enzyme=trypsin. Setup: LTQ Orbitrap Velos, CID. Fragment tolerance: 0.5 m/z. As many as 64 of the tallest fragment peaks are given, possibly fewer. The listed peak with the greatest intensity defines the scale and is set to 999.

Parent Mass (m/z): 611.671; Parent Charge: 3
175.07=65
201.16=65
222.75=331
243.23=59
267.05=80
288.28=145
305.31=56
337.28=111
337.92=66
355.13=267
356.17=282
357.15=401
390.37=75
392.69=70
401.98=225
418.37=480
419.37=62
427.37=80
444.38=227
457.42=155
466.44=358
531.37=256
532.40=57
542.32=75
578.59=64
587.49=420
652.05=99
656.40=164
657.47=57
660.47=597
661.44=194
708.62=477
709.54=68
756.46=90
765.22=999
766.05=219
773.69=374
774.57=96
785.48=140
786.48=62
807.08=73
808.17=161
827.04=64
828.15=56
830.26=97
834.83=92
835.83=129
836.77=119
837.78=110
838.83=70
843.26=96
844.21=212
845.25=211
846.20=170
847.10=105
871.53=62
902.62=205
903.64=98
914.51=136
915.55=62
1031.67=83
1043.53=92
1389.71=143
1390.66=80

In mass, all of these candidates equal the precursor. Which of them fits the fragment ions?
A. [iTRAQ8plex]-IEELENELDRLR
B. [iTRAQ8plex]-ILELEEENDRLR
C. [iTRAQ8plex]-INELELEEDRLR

B, peptide [iTRAQ8plex]-ILELEEENDRLR. Match counts for b and y ions: 10 for A, 18 for B and 13 for C.

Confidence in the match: 0.99
Peak annotations:
175.07,y1
222.75,y3(2+)
288.28,y2
337.28,y5(2+)
390.37,a1
392.69,y6-18(2+)
401.98,y6(2+)
418.37,b1
419.37,b1 isotope
427.37,y3-17
444.38,y3
457.42,y7-18(2+)
466.44,y7(2+)
542.32,y4-17
578.59,y9-18(2+)
587.49,y9(2+)
652.05,y10(2+)
656.40,y5-17
657.47,y5-17 isotope
660.47,b3
661.44,b3 isotope
708.62,y11(2+)
773.69,b10(2+) or b4
785.48,y6-17
786.48,y6-17 isotope
830.26,b11(2+)
902.62,b5
903.64,b5 isotope
914.51,y7-17
915.55,y7-17 isotope
1031.67,b6
1043.53,y8-17
1389.71,b9
1390.66,b9 isotope